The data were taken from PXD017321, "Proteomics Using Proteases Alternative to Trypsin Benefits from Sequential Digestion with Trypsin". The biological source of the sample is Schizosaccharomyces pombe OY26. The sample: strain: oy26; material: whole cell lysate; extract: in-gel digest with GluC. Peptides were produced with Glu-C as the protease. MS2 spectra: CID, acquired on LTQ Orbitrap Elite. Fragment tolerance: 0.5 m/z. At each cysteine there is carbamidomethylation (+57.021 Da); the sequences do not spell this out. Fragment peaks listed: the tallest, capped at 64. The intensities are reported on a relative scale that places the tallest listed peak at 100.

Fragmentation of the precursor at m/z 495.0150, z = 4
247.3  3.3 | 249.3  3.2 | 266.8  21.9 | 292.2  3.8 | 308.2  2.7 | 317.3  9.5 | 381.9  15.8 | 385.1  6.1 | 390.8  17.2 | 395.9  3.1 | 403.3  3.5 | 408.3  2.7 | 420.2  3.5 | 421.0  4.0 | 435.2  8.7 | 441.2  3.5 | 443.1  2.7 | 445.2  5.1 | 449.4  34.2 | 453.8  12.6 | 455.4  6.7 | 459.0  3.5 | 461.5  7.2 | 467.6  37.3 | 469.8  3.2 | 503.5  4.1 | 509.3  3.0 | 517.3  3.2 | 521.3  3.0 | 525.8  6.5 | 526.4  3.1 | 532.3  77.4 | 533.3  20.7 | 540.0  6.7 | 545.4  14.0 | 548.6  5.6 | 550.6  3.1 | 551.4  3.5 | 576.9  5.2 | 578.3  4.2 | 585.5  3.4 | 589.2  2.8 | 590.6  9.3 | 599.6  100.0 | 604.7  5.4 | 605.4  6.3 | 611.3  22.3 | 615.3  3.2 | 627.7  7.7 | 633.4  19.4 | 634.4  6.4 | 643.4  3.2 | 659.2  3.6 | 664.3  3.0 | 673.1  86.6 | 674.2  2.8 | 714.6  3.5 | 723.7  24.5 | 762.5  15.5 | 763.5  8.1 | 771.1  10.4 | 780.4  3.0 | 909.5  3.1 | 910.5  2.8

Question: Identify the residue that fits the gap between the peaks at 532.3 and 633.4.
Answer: Peak-to-peak difference 101.1; matches threonine (T), residue mass 101.0.

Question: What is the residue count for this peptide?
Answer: Peptide length = 16 residues.

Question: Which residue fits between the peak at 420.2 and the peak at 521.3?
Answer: The residue matching the gap of 101.1 is threonine (T), residue mass 101.0.

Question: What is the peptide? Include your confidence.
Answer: KYQTGKSAWFFTPLRF [secure]

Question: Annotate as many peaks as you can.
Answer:
mz,ion
266.8,y4++
292.2,b2
317.3,y5++
390.8,y6++
420.2,b3
435.2,y3
449.4,b11+++
467.6,y11+++
521.3,b4
525.8,b9++
532.3,y4
533.3,y4 13C
578.3,b5
590.6,b10-H2O++
599.6,b10++
615.3,y5-H2O
633.4,y5
634.4,y5 13C
673.1,b11++
723.7,b12++
762.5,y6-H2O
763.5,y6-H2O 13C
780.4,y6
909.5,y7-H2O

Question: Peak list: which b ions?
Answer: b2, b3, b4, b5, b9, b10, b11 and b12.

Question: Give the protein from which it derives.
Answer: Large ribosomal subunit protein eL27B (rpl2702, O74538), residues 121 to 136.

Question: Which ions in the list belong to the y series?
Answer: y3, y4, y5, y6 and y11.

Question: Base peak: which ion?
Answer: The peak at m/z 599.6 is the ion b10++, which here means the first 10 residues (KYQTGKSAWF), charge 2+.